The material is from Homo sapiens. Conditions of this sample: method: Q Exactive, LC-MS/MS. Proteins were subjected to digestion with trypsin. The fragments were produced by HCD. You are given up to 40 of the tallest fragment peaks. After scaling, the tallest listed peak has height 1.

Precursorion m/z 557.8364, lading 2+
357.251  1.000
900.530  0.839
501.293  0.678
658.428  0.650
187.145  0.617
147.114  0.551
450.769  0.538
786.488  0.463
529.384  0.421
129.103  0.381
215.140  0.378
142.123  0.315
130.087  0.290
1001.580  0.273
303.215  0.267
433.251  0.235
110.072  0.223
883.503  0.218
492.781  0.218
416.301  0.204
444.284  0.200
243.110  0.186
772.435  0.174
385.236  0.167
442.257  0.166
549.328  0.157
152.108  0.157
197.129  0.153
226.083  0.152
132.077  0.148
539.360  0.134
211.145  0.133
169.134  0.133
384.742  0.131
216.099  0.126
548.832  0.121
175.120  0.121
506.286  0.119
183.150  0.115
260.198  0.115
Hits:
1) LTNQELLRK [0.99]
Molecular formula: C48H87N15O15; Bond coverage: 8 of 8; From protein: Transmembrane protein 214 (TMEM214, Q6NUQ4); Protein positions: 445-453; Stretches of unproven order: none
Ion assignments: 147.114 y1 | 303.215 y2 | 416.301 y3 | 529.384 y4 | 658.428 y5 | 786.488 y6 | 900.530 y7 | 450.769 y7++ | 1001.580 y8 | 501.293 y8++ | 215.140 b2 | 129.103 y1-H2O | 130.087 y1-NH3 | 384.742 y6-H2O++ | 385.236 y6-NH3++ | 883.503 y7-NH3 | 442.257 y7-NH3++ | 492.781 y8-NH3++ | 197.129 b2-H2O | 187.145 a2 | 548.832 prec-H2O++ | 549.328 prec-NH3++ | 216.099 internal-TN | 243.110 internal-NQ